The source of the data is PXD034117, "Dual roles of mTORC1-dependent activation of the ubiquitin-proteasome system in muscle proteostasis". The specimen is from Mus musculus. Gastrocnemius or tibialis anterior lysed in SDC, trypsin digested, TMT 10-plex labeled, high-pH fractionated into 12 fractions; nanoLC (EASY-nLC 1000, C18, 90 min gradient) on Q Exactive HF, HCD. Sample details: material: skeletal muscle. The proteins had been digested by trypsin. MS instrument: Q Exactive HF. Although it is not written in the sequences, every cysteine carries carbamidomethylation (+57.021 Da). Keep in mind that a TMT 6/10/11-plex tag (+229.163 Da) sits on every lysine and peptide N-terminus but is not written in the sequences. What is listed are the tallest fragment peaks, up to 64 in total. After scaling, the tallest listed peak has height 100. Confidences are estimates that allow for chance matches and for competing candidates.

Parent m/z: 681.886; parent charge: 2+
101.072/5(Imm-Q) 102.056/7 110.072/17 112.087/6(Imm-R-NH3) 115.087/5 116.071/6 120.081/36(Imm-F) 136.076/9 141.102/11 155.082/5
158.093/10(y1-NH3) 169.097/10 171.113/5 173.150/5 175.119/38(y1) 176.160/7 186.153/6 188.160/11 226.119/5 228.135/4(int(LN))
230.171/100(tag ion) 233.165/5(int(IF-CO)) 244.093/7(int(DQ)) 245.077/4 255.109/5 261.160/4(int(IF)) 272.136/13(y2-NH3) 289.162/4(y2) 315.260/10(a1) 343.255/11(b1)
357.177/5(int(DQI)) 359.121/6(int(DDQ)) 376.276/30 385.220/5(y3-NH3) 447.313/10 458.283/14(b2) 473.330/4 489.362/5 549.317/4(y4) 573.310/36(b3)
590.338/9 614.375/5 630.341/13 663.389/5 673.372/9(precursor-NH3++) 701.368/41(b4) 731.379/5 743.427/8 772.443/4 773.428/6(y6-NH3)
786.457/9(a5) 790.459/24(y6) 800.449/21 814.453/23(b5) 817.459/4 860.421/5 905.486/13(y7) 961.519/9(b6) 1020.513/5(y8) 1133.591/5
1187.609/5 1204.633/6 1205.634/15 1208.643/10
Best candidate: LDDQIFLNR (prob. 99%)
PTMs: only the fixed ones
Elemental formula: C58[13C]4H100N15[15N]O18
Calculated mass: 1361.7506 Da
Matched intensity: 62%
Bond coverage: 8 of 8
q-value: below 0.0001
Source protein: Regulatory-associated protein of mTOR (Rptor, Q8K4Q0)
Protein positions: 1013-1021
Taxon: Mus musculus